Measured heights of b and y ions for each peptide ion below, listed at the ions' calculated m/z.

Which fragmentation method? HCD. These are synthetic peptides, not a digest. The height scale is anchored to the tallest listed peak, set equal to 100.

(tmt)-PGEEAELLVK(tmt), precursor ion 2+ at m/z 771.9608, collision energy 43
327.223 (int. 2) "b1"
376.276 (int. 100) "y1"
384.244 (int. 21) "b2"
475.344 (int. 42) "y2"
513.287 (int. 42) "b3"
588.428 (int. 26) "y3"
642.330 (int. 41) "b4"
701.512 (int. 16) "y4"
713.367 (int. 26) "b5"
830.555 (int. 6) "y5"
842.409 (int. 75) "b6"
901.592 (int. 7) "y6"
955.493 (int. 37) "b7"
1030.635 (int. 3) "y7"
1068.578 (int. 19) "b8"
1167.646 (int. 6) "b9"

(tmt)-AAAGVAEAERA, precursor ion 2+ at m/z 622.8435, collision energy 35
246.156 (int. 58) "y2"
301.207 (int. 100) "b1"
372.244 (int. 66) "b2"
375.199 (int. 16) "y3"
443.282 (int. 62) "b3"
446.236 (int. 56) "y4"
500.303 (int. 46) "b4"
575.278 (int. 20) "y5"
599.371 (int. 92) "b5"
670.409 (int. 87) "b6"
799.451 (int. 99) "b7"
802.405 (int. 26) "y8"
870.488 (int. 49) "b8"
873.442 (int. 49) "y9"
944.480 (int. 82) "y10"
999.531 (int. 35) "b9"

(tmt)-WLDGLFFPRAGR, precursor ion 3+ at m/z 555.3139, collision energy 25
175.119 (int. 4) "y1"
278.669 (int. 4) "y5++"
303.178 (int. 2) "y3"
352.204 (int. 3) "y6++"
416.250 (int. 4) "b1"
425.738 (int. 2) "y7++"
510.791 (int. 100) "y9++"
529.334 (int. 3) "b2"
568.304 (int. 3) "y10++"
624.846 (int. 10) "y11++"
644.361 (int. 53) "b3"
701.382 (int. 9) "b4"
745.411 (int. 7) "b11++"
814.466 (int. 18) "b5"
961.534 (int. 13) "b6"
1108.603 (int. 2) "b7"

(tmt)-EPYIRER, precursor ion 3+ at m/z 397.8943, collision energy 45
175.119 (int. 60) "y1"
230.635 (int. 1) "y3++"
287.177 (int. 1) "y4++"
304.162 (int. 18) "y2"
359.213 (int. 100) "b1"
368.709 (int. 3) "y5++"
417.235 (int. 20) "y6++"
456.266 (int. 28) "b2"
460.263 (int. 1) "y3"
619.329 (int. 8) "b3"
732.413 (int. 1) "b4"
736.410 (int. 2) "y5"
833.463 (int. 2) "y6"